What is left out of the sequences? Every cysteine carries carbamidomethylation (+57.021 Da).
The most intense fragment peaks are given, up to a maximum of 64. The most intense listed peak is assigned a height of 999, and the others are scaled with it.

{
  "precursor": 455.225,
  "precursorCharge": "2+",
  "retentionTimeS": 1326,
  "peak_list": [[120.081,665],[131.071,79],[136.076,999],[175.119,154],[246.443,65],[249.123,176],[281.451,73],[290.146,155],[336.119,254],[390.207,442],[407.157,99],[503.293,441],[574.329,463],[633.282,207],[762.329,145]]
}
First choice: DGYAIGTGR (0.99)
PTMs: none; Calculated mass: 908.4352 Da; Bond coverage: 4 of 8; From protein: Lysophospholipase L2 (pldB, P07000); Residues: 192-200; Stretches of unproven order: D1-Y3, G6-G8
Interpreted peaks: 136.076 is Y immonium, 574.329 is y6, 390.207 is y4, 503.293 is y5, 336.119 is b3, 175.119 is y1, 407.157 is b4

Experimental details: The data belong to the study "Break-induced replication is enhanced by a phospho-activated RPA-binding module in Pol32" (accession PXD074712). The study covers Escherichia coli and Saccharomyces cerevisiae. Recorded for this sample: material: recombinant Trx-Pol32 RBM (aa 248-264) fusion protein expressed in E. coli; treatment: in vitro kinase reaction with TAP-tagged Cdc7. Protease: trypsin. Run on Orbitrap Exploris 480, fragmented with HCD.